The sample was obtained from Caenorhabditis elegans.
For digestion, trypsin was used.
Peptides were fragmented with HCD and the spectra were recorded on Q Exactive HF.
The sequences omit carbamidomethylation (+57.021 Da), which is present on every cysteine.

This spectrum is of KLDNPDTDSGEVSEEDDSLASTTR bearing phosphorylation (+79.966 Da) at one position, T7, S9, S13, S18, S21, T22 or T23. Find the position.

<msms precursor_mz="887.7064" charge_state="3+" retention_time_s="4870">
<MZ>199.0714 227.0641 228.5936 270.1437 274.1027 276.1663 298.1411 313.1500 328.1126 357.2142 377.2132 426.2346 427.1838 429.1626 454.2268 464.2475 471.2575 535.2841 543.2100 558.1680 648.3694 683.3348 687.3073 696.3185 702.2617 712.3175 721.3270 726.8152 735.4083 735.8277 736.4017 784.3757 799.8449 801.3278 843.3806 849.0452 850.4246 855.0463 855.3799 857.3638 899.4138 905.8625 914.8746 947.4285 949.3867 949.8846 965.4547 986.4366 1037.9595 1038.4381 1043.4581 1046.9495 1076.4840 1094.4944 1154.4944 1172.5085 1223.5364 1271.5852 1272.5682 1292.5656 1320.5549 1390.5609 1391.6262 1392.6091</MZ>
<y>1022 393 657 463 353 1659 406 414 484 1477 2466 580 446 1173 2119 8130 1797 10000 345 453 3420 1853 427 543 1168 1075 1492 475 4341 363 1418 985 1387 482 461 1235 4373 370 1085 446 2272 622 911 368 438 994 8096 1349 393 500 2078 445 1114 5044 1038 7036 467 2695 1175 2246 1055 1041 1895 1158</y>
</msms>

Supporting ion data: b10 at 1043.4581, b11 at 1172.5085 and b12 at 1271.5852. Fit: S13, not S9. What is seen for y8 at 850.4246, y9 at 965.4547 and y10 at 1094.4944 fits S13 and does not fit S18. Ion(s) b8 at 899.4138, b11 at 1172.5085 and b12 at 1271.5852: match for S13, no match for T7. The site turns out to be S13: KLDNPDTDSGEVS[Phospho]EEDDSLASTTR.

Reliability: very strong
Fragment ions:
535.2841	y5
464.2475	y4
965.4547	y9
1172.5085	b11
1094.4944	y10
850.4246	y8
735.4083	y7
648.3694	y6
1271.5852	b12
377.2132	y3
899.4138	b8
1292.5656	y12-98
454.2268	b4-17
1043.4581	b10
1391.6262	y13-98
683.3348	b6
471.2575	b4
276.1663	y2
357.2142	b3
799.8449	b15-98(2+)
986.4366	b9
429.1626	internal PDTD
1076.4840	y10-18
855.3799	precursor-98(3+) isotope
1390.5609	y12
1154.4944	b11-18
784.3757	b7
914.8746	b17-98(2+)
696.3185	y13-98(2+)
801.3278	y14-17(2+)
1223.5364	y11
857.3638	b16-98(2+)
1046.9495	y20-98(2+)
855.0463	precursor-98(3+)
947.4285	y9-18
274.1027	internal SGE